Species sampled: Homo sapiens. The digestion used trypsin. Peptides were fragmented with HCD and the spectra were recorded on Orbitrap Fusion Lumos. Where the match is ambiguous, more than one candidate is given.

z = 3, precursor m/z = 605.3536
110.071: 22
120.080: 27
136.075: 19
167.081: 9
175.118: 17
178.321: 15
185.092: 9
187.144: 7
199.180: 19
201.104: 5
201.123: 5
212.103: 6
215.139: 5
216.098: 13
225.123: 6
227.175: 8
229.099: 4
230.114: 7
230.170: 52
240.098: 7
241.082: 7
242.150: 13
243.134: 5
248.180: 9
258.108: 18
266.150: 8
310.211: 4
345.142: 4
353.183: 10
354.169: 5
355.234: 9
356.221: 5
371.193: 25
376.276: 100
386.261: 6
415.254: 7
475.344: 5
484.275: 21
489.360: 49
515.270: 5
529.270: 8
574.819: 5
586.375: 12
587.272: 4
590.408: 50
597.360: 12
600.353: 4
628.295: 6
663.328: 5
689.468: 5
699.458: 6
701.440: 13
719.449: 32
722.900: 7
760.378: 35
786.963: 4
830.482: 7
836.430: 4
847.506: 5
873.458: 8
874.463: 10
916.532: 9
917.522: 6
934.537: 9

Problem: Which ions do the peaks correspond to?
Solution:
mz,ion
167.081,internal PS-H2O
185.092,internal PS
187.144,internal TL-CO
199.180,a2
215.139,internal TL
216.098,internal SQ
225.123,internal EL-H2O
227.175,b2
230.114,internal QE-CO
230.170,tag ion
240.098,internal QE-H2O
242.150,internal LQ
243.134,internal EL
258.108,internal QE
345.142,internal SQE
353.183,internal LQE-H2O
355.234,b3
371.193,internal LQE
376.276,y1
415.254,y5-H2O(2+)
484.275,b4
489.360,y2
590.408,y3
597.360,b5
628.295,internal PSVSQE
701.440,y4-H2O
719.449,y4
830.482,y5-NH3
847.506,y5
916.532,y6-H2O
917.522,y6-NH3
934.537,y6

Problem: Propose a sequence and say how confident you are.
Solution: ILQELPSVSQETLK(+229.16)
Match confidence: confident, 99%